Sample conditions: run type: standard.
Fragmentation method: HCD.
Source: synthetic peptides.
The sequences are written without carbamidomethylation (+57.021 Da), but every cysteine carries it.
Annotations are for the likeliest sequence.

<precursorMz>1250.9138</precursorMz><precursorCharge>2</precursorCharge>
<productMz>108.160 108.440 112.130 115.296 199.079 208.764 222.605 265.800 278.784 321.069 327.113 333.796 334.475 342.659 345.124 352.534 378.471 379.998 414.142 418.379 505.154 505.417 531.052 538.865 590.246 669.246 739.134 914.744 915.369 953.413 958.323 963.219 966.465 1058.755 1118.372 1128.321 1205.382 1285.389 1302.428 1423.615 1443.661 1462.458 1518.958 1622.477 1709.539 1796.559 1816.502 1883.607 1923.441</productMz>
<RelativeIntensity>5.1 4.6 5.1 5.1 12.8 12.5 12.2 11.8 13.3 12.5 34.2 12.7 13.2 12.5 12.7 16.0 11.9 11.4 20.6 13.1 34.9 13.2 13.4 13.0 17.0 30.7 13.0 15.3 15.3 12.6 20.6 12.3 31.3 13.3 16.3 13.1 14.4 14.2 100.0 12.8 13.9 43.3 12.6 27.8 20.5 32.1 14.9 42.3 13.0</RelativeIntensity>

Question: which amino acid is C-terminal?
Arginine [R].

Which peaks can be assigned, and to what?
321.069 = internal-CC | 327.113 = b3-H2O | 345.124 = b3 | 505.154 = b4 | 669.246 = y5 | 958.323 = y7 | 1205.382 = y9 | 1285.389 = y10-NH3 | 1302.428 = y10 | 1462.458 = y11 | 1622.477 = y12 | 1709.539 = y13 | 1796.559 = y14 | 1883.607 = y15

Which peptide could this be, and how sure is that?
PSCCISSSCCPSCCESSCCR, probability 0.99

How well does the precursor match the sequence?
The deviation from the calculated m/z of 1250.9139 is -0.1 ppm.

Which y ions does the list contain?
y5, y7, y9, y10, y11, y12, y13, y14 and y15.

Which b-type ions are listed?
b3 and b4.

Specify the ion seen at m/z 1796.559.
m/z 1796.559 corresponds to y14, i.e. the last 14 residues (SSCCPSCCESSCCR), charge 1+.